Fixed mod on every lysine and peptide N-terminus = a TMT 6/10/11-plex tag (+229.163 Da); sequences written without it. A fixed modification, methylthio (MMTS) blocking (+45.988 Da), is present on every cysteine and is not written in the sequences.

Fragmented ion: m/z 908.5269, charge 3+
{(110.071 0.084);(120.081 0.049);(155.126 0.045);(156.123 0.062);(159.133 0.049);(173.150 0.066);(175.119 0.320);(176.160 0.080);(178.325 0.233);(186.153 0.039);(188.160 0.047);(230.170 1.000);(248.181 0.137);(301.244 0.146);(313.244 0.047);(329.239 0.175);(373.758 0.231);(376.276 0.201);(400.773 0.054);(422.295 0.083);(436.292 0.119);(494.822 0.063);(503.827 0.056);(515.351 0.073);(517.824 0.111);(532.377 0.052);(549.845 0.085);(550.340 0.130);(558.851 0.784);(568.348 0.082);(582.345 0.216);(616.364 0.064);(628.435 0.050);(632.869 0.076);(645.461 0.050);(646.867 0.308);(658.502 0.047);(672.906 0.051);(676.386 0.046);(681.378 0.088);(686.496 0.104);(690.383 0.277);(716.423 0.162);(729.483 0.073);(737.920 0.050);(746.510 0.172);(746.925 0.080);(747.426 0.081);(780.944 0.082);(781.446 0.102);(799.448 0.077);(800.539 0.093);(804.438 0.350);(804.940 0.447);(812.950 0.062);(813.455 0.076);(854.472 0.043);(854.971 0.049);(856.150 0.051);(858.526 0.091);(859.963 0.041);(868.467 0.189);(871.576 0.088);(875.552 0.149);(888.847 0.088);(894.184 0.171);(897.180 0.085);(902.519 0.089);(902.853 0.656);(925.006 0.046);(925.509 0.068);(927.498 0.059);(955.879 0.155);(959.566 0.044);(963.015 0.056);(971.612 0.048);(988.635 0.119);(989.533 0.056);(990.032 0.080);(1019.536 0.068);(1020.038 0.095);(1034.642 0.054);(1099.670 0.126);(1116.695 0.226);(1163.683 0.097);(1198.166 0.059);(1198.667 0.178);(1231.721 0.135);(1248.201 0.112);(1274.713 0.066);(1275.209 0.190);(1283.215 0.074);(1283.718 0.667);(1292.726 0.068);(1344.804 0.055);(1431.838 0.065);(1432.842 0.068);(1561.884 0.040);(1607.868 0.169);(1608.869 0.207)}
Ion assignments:
* 175.119 = y1
* 230.170 = whole tag
* 301.244 = a1
* 329.239 = b1
* 373.758 = y4(2+)
* 400.773 = b3(2+)
* 436.292 = b4(2+)
* 494.822 = y6(2+)
* 515.351 = y2-17
* 517.824 = b5(2+)
* 532.377 = y2
* 549.845 = y7-18(2+)
* 550.340 = y7-17(2+)
* 558.851 = y7(2+)
* 582.345 = b6(2+)
* 616.364 = y8(2+)
* 628.435 = y3-17
* 645.461 = y3
* 646.867 = b7(2+)
* 658.502 = a2
* 672.906 = y9(2+)
* 681.378 = b8-18(2+)
* 686.496 = b2
* 690.383 = b8(2+)
* 716.423 = y10(2+)
* 729.483 = y4-17
* 737.920 = b9-18(2+)
* 746.510 = y4
* 746.925 = b9(2+)
* 747.426 = b9(2+) 13C
* 780.944 = y11(2+)
* 781.446 = y11(2+) 13C
* 800.539 = b3
* 804.438 = b10(2+)
* 804.940 = b10(2+) 13C
* 858.526 = y5-17
* 868.467 = b11(2+)
* 871.576 = b4
* 875.552 = y5
* 902.519 = p-18(3+)
* 902.853 = p-17(3+)
* 925.006 = b12(2+)
* 925.509 = b12(2+) 13C
* 971.612 = y6-17
* 988.635 = y6
* 989.533 = b13(2+)
* 990.032 = b13(2+) 13C
* 1019.536 = y15(2+)
* 1020.038 = y15(2+) 13C
* 1034.642 = b5
* 1099.670 = y7-17
* 1116.695 = y7
* 1163.683 = b6
* 1198.166 = y16(2+)
* 1231.721 = y8
* 1274.713 = b7-18
* 1292.726 = b7
* 1344.804 = y9
* 1431.838 = y10
* 1432.842 = y10 13C
* 1607.868 = b10
* 1608.869 = b10 13C
Sequence: VKNAYEESLDQLETLKR, probability 0.99
Molecular formula: C112[13C]12H206N27[15N]3O37
Calculated mass: 2722.5474 Da
Intensity explained: 71%
Bond coverage: 16 of 16
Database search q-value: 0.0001
Protein: Myosin-4 (Myh4, Q5SX39)
Taxon: Mus musculus
Precursor neutral mass: 2722.559 Da

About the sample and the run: The sample was obtained from Mus musculus. The sample: strain: C57BL/6J; material: quadriceps muscle; extract: TiO2 phosphopeptide enrichment (acetyl-lysine flow-through); sex: male; mixed groups: young, aged, aged + Corylin, pooled reference. For digestion, trypsin was used. Analysis was carried out on Orbitrap Fusion Lumos.